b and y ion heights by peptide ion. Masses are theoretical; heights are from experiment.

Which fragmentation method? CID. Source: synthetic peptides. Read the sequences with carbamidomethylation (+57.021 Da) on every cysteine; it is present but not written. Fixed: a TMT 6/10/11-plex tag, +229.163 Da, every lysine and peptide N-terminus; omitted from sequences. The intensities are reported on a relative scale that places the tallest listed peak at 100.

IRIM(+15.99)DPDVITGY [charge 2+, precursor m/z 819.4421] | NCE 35
[340.150,8%] <y3>
[453.234,5%] <y4>
[486.281,3%] <b6(2+)>
[543.794,62%] <b7(2+)>
[552.303,3%] <y5>
[593.329,26%] <b8(2+)>
[649.871,41%] <b9(2+)>
[700.394,36%] <b10(2+)>
[728.905,46%] <b11(2+)>
[759.475,5%] <b4>
[764.383,69%] <y7>
[874.502,100%] <b5>
[1086.582,10%] <b7>
[1185.650,18%] <b8>
[1298.734,23%] <b9>

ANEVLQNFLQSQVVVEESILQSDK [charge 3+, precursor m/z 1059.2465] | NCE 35
[376.276,39%] <y1>
[415.250,1%] <b2>
[491.303,60%] <y2>
[544.293,10%] <b3>
[574.822,3%] <y8(2+)>
[578.335,91%] <y3>
[639.343,3%] <y9(2+)>
[643.361,21%] <b4>
[688.877,27%] <y10(2+)>
[706.393,94%] <y4>
[738.411,3%] <y11(2+)>
[756.445,21%] <b5>
[787.946,3%] <y12(2+)>
[819.477,100%] <y5>
[851.975,86%] <y13(2+)>
[884.504,24%] <b6>
[895.491,3%] <y14(2+)>
[932.561,26%] <y6>
[959.520,4%] <y15(2+)>
[998.547,20%] <b7>
[1016.062,11%] <y16(2+)>
[1019.593,30%] <y7>
[1089.596,4%] <y17(2+)>
[1145.615,23%] <b8>
[1146.618,11%] <y18(2+)>
[1148.636,17%] <y8>
[1210.647,3%] <y19(2+)>
[1258.699,34%] <b9>
[1267.189,1%] <y20(2+)>
[1277.679,20%] <y9>
[1376.747,11%] <y10>
[1386.758,43%] <b10>
[1473.790,10%] <b11>
[1475.815,13%] <y11>
[1574.884,3%] <y12>
[1601.849,13%] <b12>
[1700.917,27%] <b13>
[1702.943,9%] <y13>
[1799.985,21%] <b14>
[1899.054,14%] <b15>

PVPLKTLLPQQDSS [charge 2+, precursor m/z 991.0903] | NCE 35
[426.291,17%] <b2>
[436.167,4%] <y4>
[604.413,25%] <b7(2+)>
[636.428,3%] <b4>
[661.279,100%] <y6>
[709.481,3%] <b9(2+)>
[773.510,8%] <b10(2+)>
[774.363,21%] <y7>
[778.448,13%] <y12(2+)>
[827.982,2%] <y13(2+)>
[837.540,18%] <b11(2+)>
[887.447,4%] <y8>
[895.053,100%] <b12(2+)>
[938.569,26%] <b13(2+)>
[993.686,2%] <b5>
[1094.734,7%] <b6>
[1207.818,25%] <b7>
[1320.902,90%] <b8>
[1345.752,3%] <y10>
[1546.013,2%] <b10>
[1555.889,17%] <y12>

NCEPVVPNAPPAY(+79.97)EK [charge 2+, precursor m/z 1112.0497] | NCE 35
[344.213,1%] <b1>
[376.276,2%] <y1>
[504.244,3%] <b2>
[505.318,2%] <y2>
[633.286,21%] <b3>
[730.339,2%] <b4>
[748.348,2%] <y3>
[819.385,2%] <y4>
[829.408,27%] <b5>
[916.438,7%] <y5>
[928.476,100%] <b6>
[1013.491,48%] <y6>
[1025.529,2%] <b7>
[1084.528,10%] <y7>
[1139.572,6%] <b8>
[1198.571,15%] <y8>
[1210.609,30%] <b9>
[1295.623,76%] <y9>
[1394.692,6%] <y10>
[1493.760,3%] <y11>
[1590.813,9%] <y12>
[1847.824,1%] <b14>

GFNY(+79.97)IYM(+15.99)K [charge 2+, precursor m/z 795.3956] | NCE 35
[287.192,17%] <b1>
[376.276,100%] <y1>
[400.233,5%] <y4(2+)>
[434.260,24%] <b2>
[521.748,3%] <y5(2+)>
[523.311,16%] <y2>
[548.303,22%] <b3>
[578.769,7%] <y6(2+)>
[652.303,12%] <y7(2+)>
[686.374,48%] <y3>
[791.333,1%] <b4>
[799.459,2%] <y4>
[904.417,53%] <b5>
[1042.488,18%] <y5>
[1067.480,46%] <b6>
[1156.531,30%] <y6>
[1214.516,44%] <b7>
[1303.599,10%] <y7>